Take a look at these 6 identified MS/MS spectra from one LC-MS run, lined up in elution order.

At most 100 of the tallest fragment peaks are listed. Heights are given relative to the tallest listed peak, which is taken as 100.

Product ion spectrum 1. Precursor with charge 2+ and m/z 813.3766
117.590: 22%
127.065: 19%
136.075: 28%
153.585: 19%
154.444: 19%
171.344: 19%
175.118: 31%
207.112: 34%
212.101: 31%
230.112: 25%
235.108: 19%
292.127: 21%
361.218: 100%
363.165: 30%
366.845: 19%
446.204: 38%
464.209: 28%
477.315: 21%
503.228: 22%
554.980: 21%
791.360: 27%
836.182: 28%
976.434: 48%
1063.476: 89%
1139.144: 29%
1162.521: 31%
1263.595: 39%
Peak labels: Imm-Y 136.075, y1 175.118, a2 207.112, QT-H2O internal 212.101, QT internal 230.112, b2 235.108, YQ internal 292.127, y3 361.218, b3 363.165, b4-H2O 446.204, b4 464.209, y7 791.360, y9 976.434, y10 1063.476, y11 1162.521, y12 1263.595
What it could be:
1) AYQTVSGQNSNN(+0.98)SVR | 0.85
2) AYQTVSGQN(+0.98)SNNSVR | 0.05
3) AYQTVSGQNSN(+0.98)NSVR | 0.05
Positional isomers that this scan does not fully resolve.
Modified residues: deamidation on N12 | Error: -3.4 ppm | Protein: Vitamin B12-dependent ribonucleotide reductase (nrdJ, A0A0K2GCN6)

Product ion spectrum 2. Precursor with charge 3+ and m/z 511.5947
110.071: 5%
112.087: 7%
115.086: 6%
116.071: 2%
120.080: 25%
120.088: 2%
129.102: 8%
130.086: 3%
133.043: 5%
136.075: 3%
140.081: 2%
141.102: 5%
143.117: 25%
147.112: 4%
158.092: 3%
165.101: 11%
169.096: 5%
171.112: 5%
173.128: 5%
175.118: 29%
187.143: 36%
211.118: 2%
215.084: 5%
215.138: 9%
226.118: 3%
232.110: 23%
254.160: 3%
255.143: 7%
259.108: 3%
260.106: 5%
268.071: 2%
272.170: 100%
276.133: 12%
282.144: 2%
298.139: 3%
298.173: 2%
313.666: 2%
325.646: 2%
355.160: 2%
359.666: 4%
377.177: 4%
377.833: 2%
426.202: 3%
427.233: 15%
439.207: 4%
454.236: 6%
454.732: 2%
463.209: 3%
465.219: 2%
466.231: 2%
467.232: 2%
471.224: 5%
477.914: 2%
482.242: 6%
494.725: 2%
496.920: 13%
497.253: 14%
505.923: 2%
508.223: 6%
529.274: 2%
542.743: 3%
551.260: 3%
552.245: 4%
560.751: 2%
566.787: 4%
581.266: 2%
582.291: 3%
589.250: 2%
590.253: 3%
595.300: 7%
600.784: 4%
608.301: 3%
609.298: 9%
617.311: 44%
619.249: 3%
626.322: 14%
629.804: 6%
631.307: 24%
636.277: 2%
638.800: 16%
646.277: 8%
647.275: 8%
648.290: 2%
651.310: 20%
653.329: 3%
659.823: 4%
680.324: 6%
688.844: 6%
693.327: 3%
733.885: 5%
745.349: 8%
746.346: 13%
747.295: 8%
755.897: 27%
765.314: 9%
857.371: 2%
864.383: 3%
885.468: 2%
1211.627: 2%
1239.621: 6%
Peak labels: Imm-R-NH3 112.087, y1-NH3 158.092, y1 175.118, a2 187.143, b2 215.138, y2-H2O 254.160, y2-NH3 255.143, y2 272.170, b3-H2O 298.173, y5++ 313.666, PQE internal 355.160, y7++ 427.233, b8++ 454.236, y12+++ 477.914, p-NH3+++ 505.923, y4 529.274, b10++ 566.787, y10-NH3++ 600.784, y10++ 609.298, y5 626.322, b11++ 631.307, y11-NH3++ 651.310, y11++ 659.823, b6 680.324
What it could be:
1) TLTVNEARPQEPR, carrying a sodium ion in place of a proton (+21.982 Da) at an undetermined site | 0.90

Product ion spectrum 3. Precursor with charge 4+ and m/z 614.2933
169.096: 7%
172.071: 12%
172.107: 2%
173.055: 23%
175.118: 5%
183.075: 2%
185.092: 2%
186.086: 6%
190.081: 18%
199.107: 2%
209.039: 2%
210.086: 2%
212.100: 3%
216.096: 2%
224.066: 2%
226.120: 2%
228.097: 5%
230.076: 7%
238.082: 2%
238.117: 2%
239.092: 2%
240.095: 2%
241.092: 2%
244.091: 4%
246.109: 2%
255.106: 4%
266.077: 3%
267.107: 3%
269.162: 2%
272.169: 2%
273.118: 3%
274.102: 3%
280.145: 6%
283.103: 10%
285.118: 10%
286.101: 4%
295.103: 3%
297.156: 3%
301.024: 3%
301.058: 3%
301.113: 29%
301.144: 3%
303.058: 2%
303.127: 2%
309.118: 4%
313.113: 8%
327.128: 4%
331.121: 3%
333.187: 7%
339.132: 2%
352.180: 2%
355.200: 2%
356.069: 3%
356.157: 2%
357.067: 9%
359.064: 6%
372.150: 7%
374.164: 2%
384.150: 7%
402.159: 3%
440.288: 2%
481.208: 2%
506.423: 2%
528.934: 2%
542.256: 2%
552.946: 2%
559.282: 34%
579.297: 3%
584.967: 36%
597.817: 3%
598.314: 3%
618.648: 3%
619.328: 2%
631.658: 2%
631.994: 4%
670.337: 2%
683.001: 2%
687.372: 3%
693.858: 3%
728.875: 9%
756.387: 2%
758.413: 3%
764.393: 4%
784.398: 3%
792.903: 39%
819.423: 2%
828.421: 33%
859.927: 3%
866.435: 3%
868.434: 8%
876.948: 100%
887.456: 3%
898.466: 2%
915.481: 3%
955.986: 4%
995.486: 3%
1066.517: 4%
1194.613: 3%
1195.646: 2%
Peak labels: PA internal 169.096, b2 173.055, y1 175.118, GQ internal 186.086, TP internal 199.107, PAG internal 226.120, GDG internal 230.076, AGD internal 244.091, a3 273.118, DGT internal 274.102, y5++ 280.145, b3-H2O 283.103, PAGA internal 297.156, b3 301.113, GDGT internal 331.121, y3 333.187, b4 372.150, y15+++ 528.934, y5-NH3 542.256, y5 559.282, y17+++ 584.967, y18+++ 618.648, y6 687.372, y13++ 728.875, y7 758.413, y14++ 764.393, y15-NH3++ 784.398, y15++ 792.903, y16-H2O++ 819.423, y16++ 828.421, y17-NH3++ 868.434, y17++ 876.948, y8 887.456, y19++ 955.986
What it could be:
1) N(+0.98)GQAGDGTPAGAANRVEEAKPEASR | 0.95
Modified residues: deamidation on N1 | Error: -3.7 ppm | Protein: RND efflux system, membrane fusion protein (NITMOv2_0024, A0A0K2G6A9)

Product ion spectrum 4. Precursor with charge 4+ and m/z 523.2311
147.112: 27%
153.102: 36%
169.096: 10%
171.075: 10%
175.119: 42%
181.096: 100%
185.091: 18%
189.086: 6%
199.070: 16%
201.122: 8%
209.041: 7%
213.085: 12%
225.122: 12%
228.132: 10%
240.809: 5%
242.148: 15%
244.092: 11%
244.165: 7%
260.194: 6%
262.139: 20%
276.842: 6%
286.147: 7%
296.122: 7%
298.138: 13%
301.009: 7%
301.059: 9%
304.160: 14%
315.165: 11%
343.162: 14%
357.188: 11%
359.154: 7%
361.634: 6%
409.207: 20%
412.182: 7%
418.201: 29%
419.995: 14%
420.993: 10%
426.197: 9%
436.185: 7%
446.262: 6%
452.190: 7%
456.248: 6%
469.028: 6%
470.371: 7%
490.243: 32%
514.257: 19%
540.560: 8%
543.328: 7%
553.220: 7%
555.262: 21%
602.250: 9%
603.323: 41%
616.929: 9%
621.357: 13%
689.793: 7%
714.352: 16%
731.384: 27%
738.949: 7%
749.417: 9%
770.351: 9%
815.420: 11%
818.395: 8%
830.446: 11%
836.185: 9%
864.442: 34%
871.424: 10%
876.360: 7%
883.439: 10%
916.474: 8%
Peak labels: y1 175.119, b2-NH3 225.122, b2 242.148, y2-H2O 286.147, y2 304.160, y3 418.201, y4 555.262, y16+++ 616.929, y12++ 689.793, y6 770.351, y15++ 876.360, y7 883.439
What it could be:
1) IQPDEEATGLDLSQHNER and a calcium ion in place of two protons (+37.947 Da), position not fixed by the fragments | 0.90
Protein: Ammonium transporter (amtB, A0A0K2G9S7)

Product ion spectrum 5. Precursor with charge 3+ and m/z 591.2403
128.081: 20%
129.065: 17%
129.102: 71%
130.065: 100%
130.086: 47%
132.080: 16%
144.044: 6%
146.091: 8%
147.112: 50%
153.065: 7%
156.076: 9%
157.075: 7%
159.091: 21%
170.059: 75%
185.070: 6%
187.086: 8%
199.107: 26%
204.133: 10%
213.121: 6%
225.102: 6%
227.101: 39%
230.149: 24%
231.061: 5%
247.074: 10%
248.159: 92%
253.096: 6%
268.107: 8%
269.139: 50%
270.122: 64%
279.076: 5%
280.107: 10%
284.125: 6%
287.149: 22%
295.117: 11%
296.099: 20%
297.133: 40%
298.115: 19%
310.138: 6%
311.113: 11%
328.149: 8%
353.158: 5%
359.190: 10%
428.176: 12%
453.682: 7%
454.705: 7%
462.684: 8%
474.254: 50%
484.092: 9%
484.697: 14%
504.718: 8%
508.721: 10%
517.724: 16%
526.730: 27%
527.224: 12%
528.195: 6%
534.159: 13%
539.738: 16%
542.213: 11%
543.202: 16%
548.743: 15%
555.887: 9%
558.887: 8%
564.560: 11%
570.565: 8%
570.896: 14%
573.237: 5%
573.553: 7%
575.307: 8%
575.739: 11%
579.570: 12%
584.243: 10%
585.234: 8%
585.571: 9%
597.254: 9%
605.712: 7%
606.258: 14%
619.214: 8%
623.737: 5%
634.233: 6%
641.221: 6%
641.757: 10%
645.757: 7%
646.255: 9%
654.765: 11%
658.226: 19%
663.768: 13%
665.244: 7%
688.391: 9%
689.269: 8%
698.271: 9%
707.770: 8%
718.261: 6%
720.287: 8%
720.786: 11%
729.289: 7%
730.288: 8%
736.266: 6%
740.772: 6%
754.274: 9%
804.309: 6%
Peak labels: y1-H2O 129.102, y1-NH3 130.086, y1 147.112, Imm-W 159.091, y2-H2O 230.149, y2 248.159, a2 287.149, b2-H2O 297.133, b2-NH3 298.115, TPE-H2O internal 310.138, TPE internal 328.149, y3-H2O 359.190, b3-H2O 428.176, y4 474.254, b4-H2O 543.202, y5 575.307, p-H2O+++ 585.234, p-NH3+++ 585.571, y11-H2O++ 597.254, y11++ 606.258, y12-H2O++ 654.765, y12++ 663.768, y6 688.391, y13-H2O++ 720.287, y13-H2O++ isotope 720.786, y13++ 729.289
What it could be:
1) QWMDDGSPELTPETK, carrying a calcium ion in place of two protons (+37.947 Da) at an undetermined site | 0.90

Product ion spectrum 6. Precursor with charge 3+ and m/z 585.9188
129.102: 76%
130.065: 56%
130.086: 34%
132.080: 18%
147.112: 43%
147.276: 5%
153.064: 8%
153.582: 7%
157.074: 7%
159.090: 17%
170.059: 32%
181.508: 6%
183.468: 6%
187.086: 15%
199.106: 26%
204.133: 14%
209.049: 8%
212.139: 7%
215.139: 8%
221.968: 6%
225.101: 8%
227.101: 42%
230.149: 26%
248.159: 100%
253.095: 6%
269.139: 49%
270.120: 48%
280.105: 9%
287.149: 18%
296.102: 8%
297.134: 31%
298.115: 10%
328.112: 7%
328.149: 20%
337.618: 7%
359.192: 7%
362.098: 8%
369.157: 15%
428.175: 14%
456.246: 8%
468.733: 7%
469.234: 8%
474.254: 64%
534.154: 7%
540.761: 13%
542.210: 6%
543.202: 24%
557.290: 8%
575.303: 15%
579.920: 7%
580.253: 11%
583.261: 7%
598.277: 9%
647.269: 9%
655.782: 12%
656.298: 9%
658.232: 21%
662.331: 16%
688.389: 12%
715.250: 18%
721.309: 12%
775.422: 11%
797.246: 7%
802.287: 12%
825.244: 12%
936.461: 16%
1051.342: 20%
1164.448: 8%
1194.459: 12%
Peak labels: y1-H2O 129.102, y1-NH3 130.086, y1 147.112, Imm-W 159.090, TP internal 199.106, LT internal 215.139, PE internal 227.101, y2-H2O 230.149, y2 248.159, a2 287.149, b2-H2O 297.134, b2-NH3 298.115, TPE internal 328.149, y3-H2O 359.192, MDD internal 362.098, b3-H2O 428.175, y4-H2O 456.246, y8++ 468.733, y8++ isotope 469.234, y4 474.254, y10++ 540.761, b4-H2O 543.202, y5-H2O 557.290, y5 575.303, p-H2O+++ 579.920, p-H2O+++ isotope 580.253, y11++ 598.277, y12-NH3++ 647.269, y12++ 655.782, b5-H2O 658.232, y6 688.389, b6-H2O 715.250, y13++ 721.309, b7-H2O 802.287, y8 936.461, b9-NH3 1051.342
What it could be:
1) QWMDDGSPELTPETK and a sodium ion in place of a proton (+21.982 Da), position not fixed by the fragments | 0.90

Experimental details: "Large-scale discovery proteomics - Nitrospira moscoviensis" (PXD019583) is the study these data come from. The sample material stems from Nitrospira moscoviensis. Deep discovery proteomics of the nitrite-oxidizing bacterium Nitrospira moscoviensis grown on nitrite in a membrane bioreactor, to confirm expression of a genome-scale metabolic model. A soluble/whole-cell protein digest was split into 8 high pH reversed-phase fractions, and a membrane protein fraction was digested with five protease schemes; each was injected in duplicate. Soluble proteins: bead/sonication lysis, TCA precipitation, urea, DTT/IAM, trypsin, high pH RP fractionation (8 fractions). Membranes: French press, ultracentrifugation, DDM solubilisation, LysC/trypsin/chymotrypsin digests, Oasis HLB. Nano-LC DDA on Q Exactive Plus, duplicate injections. Proteolytic enzyme: trypsin.